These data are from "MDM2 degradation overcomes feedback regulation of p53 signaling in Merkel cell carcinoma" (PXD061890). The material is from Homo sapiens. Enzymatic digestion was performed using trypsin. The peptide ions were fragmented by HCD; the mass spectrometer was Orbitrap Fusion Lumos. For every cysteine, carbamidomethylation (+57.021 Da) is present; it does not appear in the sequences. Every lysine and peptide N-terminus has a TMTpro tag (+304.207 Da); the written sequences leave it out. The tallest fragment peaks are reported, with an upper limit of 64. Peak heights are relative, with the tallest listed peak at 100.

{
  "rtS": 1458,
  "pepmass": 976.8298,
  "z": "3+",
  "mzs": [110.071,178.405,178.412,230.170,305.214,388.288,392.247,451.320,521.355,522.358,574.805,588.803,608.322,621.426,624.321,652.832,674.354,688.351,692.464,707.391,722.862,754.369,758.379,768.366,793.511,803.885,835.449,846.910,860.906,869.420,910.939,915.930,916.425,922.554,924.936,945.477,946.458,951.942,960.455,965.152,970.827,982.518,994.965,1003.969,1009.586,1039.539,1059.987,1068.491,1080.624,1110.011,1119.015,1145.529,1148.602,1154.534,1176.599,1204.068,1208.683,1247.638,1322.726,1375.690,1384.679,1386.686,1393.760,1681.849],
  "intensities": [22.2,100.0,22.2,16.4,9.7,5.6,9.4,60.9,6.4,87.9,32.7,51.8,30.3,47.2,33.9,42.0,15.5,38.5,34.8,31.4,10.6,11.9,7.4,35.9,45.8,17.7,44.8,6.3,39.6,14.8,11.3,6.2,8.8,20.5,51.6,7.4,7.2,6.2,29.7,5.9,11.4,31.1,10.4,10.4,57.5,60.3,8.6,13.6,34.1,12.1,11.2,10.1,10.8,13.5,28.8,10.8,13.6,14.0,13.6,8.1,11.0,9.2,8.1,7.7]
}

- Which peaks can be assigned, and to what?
  imm. H at 110.071; cleaved tag at 305.214; b1 at 392.247; y1 at 451.320; y2 at 522.358; b8^2 at 588.803; b3 at 608.322; y3 at 621.426; b9^2 at 624.321; b10^2 at 652.832; b11^2 at 688.351; y4 at 692.464; b4 at 707.391; b12^2 at 768.366; y5 at 793.511; b13^2 at 803.885; b5 at 835.449; b14^2 at 860.906; b15-18^2 at 915.930; b15-17^2 at 916.425; y6 at 922.554; b15^2 at 924.936; y16^2 at 945.477; b16-17^2 at 951.942; b16^2 at 960.455; parent-18^3 at 970.827; b6 at 982.518; b17-18^2 at 994.965; b17^2 at 1003.969; y7 at 1009.586; b7 at 1039.539; b18-17^2 at 1059.987; b18^2 at 1068.491; y8 at 1080.624; b19-18^2 at 1110.011; b19^2 at 1119.015; b20-18^2 at 1145.529; a8 at 1148.602; b20^2 at 1154.534; b8 at 1176.599; b21^2 at 1204.068; y9 at 1208.683; b9 at 1247.638; y10 at 1322.726; b11 at 1375.690; y11 at 1393.760; y14 at 1681.849

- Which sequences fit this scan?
  SSEVQFGHAGACANQASETAVAK, probability 0.99

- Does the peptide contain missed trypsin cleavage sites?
  The peptide contains none.